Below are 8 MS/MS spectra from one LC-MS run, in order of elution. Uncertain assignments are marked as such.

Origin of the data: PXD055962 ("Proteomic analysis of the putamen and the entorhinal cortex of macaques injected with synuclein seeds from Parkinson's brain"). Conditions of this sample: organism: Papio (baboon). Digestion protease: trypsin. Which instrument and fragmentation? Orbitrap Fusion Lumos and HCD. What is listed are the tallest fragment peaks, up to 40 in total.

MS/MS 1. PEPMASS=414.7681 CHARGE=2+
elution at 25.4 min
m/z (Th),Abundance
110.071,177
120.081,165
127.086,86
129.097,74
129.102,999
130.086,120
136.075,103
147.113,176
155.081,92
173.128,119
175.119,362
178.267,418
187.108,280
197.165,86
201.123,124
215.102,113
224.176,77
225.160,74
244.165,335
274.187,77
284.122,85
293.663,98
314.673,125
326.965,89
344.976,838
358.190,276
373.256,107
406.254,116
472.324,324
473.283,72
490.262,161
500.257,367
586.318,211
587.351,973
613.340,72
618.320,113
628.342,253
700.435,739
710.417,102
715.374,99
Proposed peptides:
#1 KLDVVVR | 98%
Protein match: Protein phosphatase 1 regulatory subunit 9B (PPP1R9B, A0A8I5NKP0) | Order not fixed by the main ion series: none
Fragment assignments: 175.119 -> y1, 224.176 -> b2-H2O, 225.160 -> b2-NH3, 274.187 -> y2, 373.256 -> y3, 406.254 -> precursor-NH3++, 472.324 -> y4, 587.351 -> y5, 700.435 -> y6

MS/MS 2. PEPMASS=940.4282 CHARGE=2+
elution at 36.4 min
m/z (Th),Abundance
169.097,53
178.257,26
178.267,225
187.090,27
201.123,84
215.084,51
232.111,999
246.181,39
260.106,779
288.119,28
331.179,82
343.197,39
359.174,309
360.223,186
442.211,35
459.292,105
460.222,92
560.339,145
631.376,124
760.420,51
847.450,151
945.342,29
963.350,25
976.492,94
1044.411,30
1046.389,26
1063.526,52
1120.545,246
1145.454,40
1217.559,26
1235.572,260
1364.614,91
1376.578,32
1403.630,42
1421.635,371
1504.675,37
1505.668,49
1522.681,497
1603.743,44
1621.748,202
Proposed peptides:
#1 FEVTGLM(ox)EDTQYQFR | 60%
Fragment assignments: 1403.630 -> y11, 1504.675 -> y12, 1505.668 -> y12 13C, 1603.743 -> y13

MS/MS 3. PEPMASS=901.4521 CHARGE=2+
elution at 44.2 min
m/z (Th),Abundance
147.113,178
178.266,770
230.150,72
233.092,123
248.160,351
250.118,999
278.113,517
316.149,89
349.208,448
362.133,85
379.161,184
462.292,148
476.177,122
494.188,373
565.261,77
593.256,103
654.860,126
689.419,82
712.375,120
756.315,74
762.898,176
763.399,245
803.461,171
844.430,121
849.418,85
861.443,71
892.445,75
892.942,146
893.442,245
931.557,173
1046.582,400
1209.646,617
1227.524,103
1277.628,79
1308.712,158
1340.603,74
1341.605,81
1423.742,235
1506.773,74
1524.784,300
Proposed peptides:
#1 NYTDVYDKNNLLTTK | 99%
Protein match: Guanine deaminase (GDA, A0A8I5MZX5) | Order not fixed by the main ion series: none
Fragment assignments: 147.113 -> y1, 230.150 -> y2-H2O, 248.160 -> y2, 250.118 -> a2, 278.113 -> b2, 316.149 -> int TDV, 349.208 -> y3, 362.133 -> b3-NH3, 379.161 -> b3, 462.292 -> y4, 476.177 -> b4-H2O, 494.188 -> b4, 565.261 -> a5, 593.256 -> b5, 654.860 -> y11++, 689.419 -> y6, 712.375 -> y12++, 756.315 -> b6, 762.898 -> y13++, 763.399 -> y13++ 13C, 803.461 -> y7, 844.430 -> y14++, 892.445 -> precursor-H2O++, 892.942 -> precursor-NH3++, 893.442 -> precursor-NH3++ 13C, 931.557 -> y8, 1046.582 -> y9, 1209.646 -> y10, 1227.524 -> b10, 1308.712 -> y11, 1340.603 -> b11, 1341.605 -> b11 13C, 1423.742 -> y12, 1506.773 -> y13-H2O, 1524.784 -> y13

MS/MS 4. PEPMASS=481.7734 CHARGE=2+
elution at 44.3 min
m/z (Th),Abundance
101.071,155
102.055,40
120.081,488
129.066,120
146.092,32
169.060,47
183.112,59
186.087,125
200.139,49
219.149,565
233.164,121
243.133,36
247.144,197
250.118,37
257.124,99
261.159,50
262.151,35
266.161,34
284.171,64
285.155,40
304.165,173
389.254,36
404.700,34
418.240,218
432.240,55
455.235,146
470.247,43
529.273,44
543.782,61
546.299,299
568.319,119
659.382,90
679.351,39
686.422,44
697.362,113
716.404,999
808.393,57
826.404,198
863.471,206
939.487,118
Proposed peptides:
#1 VFGLQGVSR | 99%
Protein match: Dihydropyrimidinase-related protein 1 (CRMP1, A0A2I3MUP5) | Order not fixed by the main ion series: G6-V7, S8-R9
Fragment assignments: 101.071 -> imm. Q, 120.081 -> imm. F, 186.087 -> int QG, 219.149 -> a2, 247.144 -> b2, 262.151 -> y2, 285.155 -> int QGV, 304.165 -> b3, 418.240 -> y4, 432.240 -> y8++, 529.273 -> y5-NH3, 546.299 -> y5, 659.382 -> y6, 716.404 -> y7, 863.471 -> y8

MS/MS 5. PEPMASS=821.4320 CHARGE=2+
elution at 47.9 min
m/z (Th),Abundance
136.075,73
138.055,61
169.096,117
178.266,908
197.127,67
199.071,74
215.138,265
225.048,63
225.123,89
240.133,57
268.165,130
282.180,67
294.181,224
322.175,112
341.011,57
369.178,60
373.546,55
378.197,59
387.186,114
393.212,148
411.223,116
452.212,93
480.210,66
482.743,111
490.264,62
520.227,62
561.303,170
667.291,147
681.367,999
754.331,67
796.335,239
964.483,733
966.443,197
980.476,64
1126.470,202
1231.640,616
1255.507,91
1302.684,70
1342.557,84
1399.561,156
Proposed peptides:
#1 EPLAPAVPADPGPASPR | 90%
Protein match: N-terminal EF-hand calcium-binding protein 2 (NECAB2, A0A2I3LJM5) | Order not fixed by the main ion series: E1-L3, P5-V7, P8-D10, P11-R17
Fragment assignments: 169.096 -> int AP, 197.127 -> int VP, 240.133 -> int APA, 268.165 -> int PAV, 282.180 -> int PLA, 322.175 -> b3-H2O, 393.212 -> b4-H2O, 411.223 -> b4, 482.743 -> y10++, 490.264 -> b5-H2O, 561.303 -> b6-H2O, 681.367 -> y7, 964.483 -> y10, 1231.640 -> y13, 1302.684 -> y14

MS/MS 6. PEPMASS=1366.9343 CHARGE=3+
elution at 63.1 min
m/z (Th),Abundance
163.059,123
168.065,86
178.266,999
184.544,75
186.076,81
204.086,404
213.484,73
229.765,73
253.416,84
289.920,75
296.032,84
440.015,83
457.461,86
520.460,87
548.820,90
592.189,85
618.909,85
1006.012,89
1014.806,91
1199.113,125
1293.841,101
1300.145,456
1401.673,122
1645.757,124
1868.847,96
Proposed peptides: not identified

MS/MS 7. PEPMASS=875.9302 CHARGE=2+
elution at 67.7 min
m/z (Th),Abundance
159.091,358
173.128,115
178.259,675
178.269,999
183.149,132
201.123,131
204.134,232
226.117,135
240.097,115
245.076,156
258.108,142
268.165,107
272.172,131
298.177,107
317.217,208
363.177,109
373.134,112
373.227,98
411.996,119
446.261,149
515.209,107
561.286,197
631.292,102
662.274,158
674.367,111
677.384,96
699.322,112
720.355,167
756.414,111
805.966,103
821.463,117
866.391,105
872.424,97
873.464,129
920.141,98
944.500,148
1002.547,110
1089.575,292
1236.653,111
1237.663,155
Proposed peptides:
#1 (pyro)-QSSTQFSFVYLAHPR | 90%
Order not fixed by the main ion series: Q1-Q5, F8-V9, Y10-H13, P14-R15
Fragment assignments: 258.108 -> a3, 272.172 -> y2, 515.209 -> b5, 662.274 -> b6, 756.414 -> y6, 1002.547 -> y8, 1089.575 -> y9, 1236.653 -> y10, 1237.663 -> y10 13C

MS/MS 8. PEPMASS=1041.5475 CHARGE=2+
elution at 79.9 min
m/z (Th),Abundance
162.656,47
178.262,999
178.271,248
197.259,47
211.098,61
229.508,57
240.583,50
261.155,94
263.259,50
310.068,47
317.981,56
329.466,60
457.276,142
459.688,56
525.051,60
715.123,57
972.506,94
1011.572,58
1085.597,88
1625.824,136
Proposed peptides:
#1 (pyro)-QLLLTEGPHLYYVDPVNK | 60%
Fragment assignments: 261.155 -> y2, 457.276 -> y4, 972.506 -> b9, 1085.597 -> b10, 1625.824 -> b14